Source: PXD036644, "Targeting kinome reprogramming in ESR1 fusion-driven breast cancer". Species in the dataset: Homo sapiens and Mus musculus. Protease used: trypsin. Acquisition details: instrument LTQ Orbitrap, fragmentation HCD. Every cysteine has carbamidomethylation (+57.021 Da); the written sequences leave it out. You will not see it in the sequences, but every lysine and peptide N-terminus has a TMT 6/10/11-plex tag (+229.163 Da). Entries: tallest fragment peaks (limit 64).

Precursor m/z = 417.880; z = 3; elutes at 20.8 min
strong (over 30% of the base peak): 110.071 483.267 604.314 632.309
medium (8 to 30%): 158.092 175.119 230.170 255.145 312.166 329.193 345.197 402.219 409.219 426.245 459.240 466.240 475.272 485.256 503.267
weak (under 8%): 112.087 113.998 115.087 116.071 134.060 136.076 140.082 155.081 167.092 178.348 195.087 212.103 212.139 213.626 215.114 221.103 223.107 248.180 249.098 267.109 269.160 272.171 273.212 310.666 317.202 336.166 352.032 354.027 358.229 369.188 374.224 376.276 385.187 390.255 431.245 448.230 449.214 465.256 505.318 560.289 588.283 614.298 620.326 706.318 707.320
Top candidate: DGTEHGPGPR
Confidence in the match: 0.99
Formula: C49[13C]4H83N16[15N]O18 | Bond coverage: 9 of 9 | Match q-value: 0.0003 | Measured neutral mass: 1250.618 Da | Residues the ladder does not order: none
Peak identities: 110.07 imm(H), 112.09 imm(R-NH3), 155.08 int(GP), 158.09 y1-NH3, 167.09 int(HG-CO), 175.12 y1, 195.09 int(HG), 212.10 int(GPG), 213.63 y4++, 230.17 whole tag, 249.10 int(EH-H2O), 255.15 y2-NH3, 267.11 int(EH), 272.17 y2, 310.67 y6++, 312.17 y3-NH3, 317.20 a1, 329.19 y3, 345.20 b1, 374.22 a2, 385.19 b5++, 402.22 b2, 409.22 y4-NH3, 426.25 y4, 466.24 y5-NH3, 475.27 a3, 483.27 y5, 485.26 b3-H2O, 503.27 b3, 604.31 a4, 614.30 b4-H2O, 620.33 y6, 632.31 b4